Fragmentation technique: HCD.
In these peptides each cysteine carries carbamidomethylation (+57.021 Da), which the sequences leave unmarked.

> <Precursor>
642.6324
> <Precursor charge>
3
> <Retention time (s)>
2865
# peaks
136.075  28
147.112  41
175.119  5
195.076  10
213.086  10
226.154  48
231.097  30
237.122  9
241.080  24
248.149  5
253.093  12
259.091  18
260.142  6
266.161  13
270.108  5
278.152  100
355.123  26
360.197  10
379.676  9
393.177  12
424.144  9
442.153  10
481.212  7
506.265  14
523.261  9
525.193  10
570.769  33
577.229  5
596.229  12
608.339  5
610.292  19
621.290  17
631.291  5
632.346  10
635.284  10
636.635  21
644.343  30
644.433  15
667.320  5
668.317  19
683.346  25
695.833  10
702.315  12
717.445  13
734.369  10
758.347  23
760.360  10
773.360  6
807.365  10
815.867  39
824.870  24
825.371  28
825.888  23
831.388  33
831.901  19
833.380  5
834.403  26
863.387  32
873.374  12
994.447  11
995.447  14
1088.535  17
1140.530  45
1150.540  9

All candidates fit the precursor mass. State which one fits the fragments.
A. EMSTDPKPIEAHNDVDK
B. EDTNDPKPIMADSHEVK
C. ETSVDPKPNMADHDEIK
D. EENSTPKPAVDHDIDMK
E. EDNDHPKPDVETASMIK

EENSTPKPAVDHDIDMK, option D.

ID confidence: 99%
Marked peaks: 278.15 = y2 | 226.15 = int PK | 1140.53 = y10 | 147.11 = y1 | 815.87 = b15-18(2+) | 570.77 = y10(2+) | 231.10 = a2 | 825.37 = b15(2+) M+1 | 834.40 = y15(2+) | 355.12 = b3-18 | 683.35 = y12(2+) | 241.08 = b2-18 | 824.87 = b15(2+) | 825.89 = y15-17(2+) | 758.35 = y6 | 636.64 = precursor-18(3+) | 259.09 = b2 | 621.29 = y5 | 506.27 = y4 | 393.18 = y3 | 873.37 = y7 | 253.09 = int DH | 442.15 = b4-18 | 379.68 = y6(2+) | 1150.54 = b11-18 | 260.14 = y2-18 | 608.34 = int PKPAVD